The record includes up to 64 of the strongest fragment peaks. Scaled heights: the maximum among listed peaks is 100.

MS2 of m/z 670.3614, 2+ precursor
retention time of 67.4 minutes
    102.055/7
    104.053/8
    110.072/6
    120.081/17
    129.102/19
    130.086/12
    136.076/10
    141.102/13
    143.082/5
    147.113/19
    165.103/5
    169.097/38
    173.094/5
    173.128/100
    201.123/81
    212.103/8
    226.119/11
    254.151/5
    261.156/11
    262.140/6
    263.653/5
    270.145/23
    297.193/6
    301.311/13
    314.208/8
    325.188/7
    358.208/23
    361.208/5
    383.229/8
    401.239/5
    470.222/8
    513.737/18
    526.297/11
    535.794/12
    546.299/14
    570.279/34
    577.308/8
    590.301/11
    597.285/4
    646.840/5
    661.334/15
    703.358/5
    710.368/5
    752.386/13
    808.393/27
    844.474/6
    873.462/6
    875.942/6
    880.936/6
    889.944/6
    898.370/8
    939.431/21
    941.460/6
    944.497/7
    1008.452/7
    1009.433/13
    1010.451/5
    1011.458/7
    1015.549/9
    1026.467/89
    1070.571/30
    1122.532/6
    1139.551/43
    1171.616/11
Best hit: APGVAAAVAEDAGLK, 0.99
Modified residues: none
Monoisotopic mass: 1338.7143 Da
Precursor mass error: -4.5 ppm
Backbone bonds with an ion: 7 of 14
Protein: DCN1-like protein 5 (Dcun1d5, Q9CXV9)
Species: Mus musculus
Measured neutral mass: 1338.708 Da
Explained peaks: y1 147.113; y7 703.358; y9 873.462; y10 944.497; y11 1015.549; y13 1171.616; b2 169.097; b3 226.119; b4 325.188; y1-H2O 129.102; y1-NH3 130.086; y13-H2O^2 577.308; a2 141.102; a4 297.193; imm. E 102.055

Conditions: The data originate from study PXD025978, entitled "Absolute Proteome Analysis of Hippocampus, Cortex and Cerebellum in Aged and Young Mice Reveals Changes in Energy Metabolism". Derived from Mus musculus. Sample details: strain: C57BL/10J; extract: SDS lysate, MED FASP LysC and trypsin digest. Protein cleavage by trypsin. Acquired on Q Exactive HF with HCD.